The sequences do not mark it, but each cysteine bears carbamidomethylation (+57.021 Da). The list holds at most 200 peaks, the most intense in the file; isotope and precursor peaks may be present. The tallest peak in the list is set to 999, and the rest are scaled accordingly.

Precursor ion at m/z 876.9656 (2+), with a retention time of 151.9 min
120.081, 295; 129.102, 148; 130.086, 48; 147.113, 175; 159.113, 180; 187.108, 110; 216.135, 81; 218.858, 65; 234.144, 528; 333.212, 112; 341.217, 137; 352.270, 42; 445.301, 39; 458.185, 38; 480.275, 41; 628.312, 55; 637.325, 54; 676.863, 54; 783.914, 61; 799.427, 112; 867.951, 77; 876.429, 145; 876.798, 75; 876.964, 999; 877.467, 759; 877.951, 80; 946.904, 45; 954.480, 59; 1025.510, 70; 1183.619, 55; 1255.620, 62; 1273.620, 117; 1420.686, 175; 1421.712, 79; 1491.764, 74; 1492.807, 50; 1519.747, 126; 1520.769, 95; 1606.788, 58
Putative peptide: SVVDELRPEFTFVSK (99%)
Monoisotopic mass: 1751.9094 Da; Error: +4.1 ppm; Cleavages seen: 8 of 14
Interpreted peaks:
ion	m/z
y1	147.113
y2	234.144
y3	333.212
y4	480.275
y8	954.480
y11++	676.863
y13++	783.914
b2	187.108
b7	799.427
b9	1025.510
b11	1273.620
b11++	637.325
b12	1420.686
b13	1519.747
b14	1606.788
y1-H2O	129.102
y1-NH3	130.086
y2-H2O	216.135
b11-H2O	1255.620
b11-H2O++	628.312
a2	159.113
parent-H2O++	867.951
parent++	876.964
imm. F	120.081
parent++ M+1	877.467

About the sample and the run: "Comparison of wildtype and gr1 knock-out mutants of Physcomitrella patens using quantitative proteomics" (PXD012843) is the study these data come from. The origin of the sample is Physcomitrium patens. Experimental condition: material: protonema; treatment: high light; time: 1 h; mixed genotypes: wild type background (plastid roGFP2 sensor line) and gr1 knockout. Proteolysis was carried out with trypsin. Fragmentation was carried out by HCD, with Q Exactive as the instrument.